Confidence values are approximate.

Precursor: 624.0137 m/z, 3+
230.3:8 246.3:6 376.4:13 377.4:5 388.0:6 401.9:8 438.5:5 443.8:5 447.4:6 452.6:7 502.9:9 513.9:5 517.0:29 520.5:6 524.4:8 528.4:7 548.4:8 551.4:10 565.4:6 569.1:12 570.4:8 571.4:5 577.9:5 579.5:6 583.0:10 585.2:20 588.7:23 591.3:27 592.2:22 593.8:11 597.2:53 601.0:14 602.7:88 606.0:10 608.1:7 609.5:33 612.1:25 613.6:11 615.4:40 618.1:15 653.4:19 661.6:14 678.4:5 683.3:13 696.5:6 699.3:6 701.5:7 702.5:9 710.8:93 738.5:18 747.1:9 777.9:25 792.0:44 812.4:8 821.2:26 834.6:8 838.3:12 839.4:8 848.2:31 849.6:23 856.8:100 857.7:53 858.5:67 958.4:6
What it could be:
1. (tmt)-SK(tmt)QTEC(cam)LNYIR - confident, 99%
Elemental formula: C75[13C]8H138N20[15N]2O24S | Calculated mass: 1869.0184 Da | Error: +0.5 ppm | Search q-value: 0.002 | Protein: Semaphorin-4D (SEMA4D, Q92854) | Precursor neutral mass: 1869.019 Da
Labelled peaks: 565.4 [y4], 678.4 [y5 +L], 838.3 [y6 +C(cam)], 777.9 [y10++], 401.9 [b3++ +(tmt)-SK(tmt)Q], 517.0 [b5++ +TE], 597.2 [b6++ +C(cam)], 653.4 [b7++ +L], 710.8 [b8++ +N], 792.0 [b9++ +Y], 848.2 [b10++ +I], 701.5 [b8-H2O++], 618.1 [precursor-H2O+++], 839.4 [y6 isotope]

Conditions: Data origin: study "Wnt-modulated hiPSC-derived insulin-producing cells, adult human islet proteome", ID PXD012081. Species: Homo sapiens. Sample details: run type: fraction series; material: hiPSC-derived pancreatic endocrine cells and adult pancreatic islets (mixed in TMT pool); extract: basic pH reversed-phase peptide fraction. The peptides come from proteins digested with trypsin. Recorded with CID fragmentation (instrument: Orbitrap Fusion). Expect fragment mass errors of up to 0.5 m/z.